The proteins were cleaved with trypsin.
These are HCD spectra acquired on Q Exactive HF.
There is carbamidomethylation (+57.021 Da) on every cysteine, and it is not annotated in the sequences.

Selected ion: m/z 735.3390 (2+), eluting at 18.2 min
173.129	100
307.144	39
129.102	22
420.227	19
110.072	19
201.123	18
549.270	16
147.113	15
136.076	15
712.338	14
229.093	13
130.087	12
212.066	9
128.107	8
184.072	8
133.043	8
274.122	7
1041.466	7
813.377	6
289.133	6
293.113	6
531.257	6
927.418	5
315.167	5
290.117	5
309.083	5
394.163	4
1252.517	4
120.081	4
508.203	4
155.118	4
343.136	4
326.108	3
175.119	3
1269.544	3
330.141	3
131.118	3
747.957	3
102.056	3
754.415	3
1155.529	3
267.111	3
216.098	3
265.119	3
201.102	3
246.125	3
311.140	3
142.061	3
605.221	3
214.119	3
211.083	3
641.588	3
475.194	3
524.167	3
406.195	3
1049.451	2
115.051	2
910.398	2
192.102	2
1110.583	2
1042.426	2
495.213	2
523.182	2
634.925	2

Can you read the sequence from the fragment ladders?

For precursor m/z 735.3390 and charge 2+: neutral mass 1468.663 Da.

y fragments, read from the C-terminus, starting with one water and one proton (19.018):
y1 147.113: +128.095 = K
y2 307.144: +160.031 = C(+57.02)
y3 420.227: +113.083 = L/I
y4 549.270: +129.043 = E
y5 712.338: +163.068 = Y
y6 813.377: +101.039 = T
y7 927.418: +114.041 = N
y8 1041.466: +114.048 = N
y10 1269.544: +228.078 = a gap, perhaps M + P, or N + N
Step from the last y ion to MH+: 200.13 = a gap, perhaps L/I + S, or T + V

b series read N-terminus first; origin at a proton (1.007):
b2 201.123: +200.116 = a gap, perhaps L/I + S, or T + V
b3 315.167: +114.044 = N

Joining the ladders at b 315.167 and y 1041.466: 114.05 = N

So far the sequence reads [200.116 Da]NNNNTYELCK, with masses in place of the unread parts. L = Leu or Ile.

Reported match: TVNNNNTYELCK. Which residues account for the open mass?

200.116 Da is TV, whose residues add up to 200.116.
Calculated mass 1468.662 Da; observed 1468.663 Da.

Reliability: 99%
Annotation: immonium E 102.06; y1-H2O 129.10; y1-NH3 130.09; immonium C(cam) 133.04; immonium Y 136.08; y1 147.11; a2 173.13; b2 201.12; internal VN 214.12; internal NT 216.10; internal NN 229.09; internal LC-CO 246.13; internal TY 265.12; internal LC 274.12; y2-H2O 289.13; y2-NH3 290.12; internal YE 293.11; y2 307.14; b3 315.17; internal NNT 330.14; internal NNN 343.14; internal TYE 394.16; internal YEL 406.20; y3 420.23; internal NTYE 508.20; y4-H2O 531.26; y4 549.27; y5 712.34; y6 813.38; y7-NH3 910.40; y7 927.42; y8 1041.47; y10-NH3 1252.52; y10 1269.54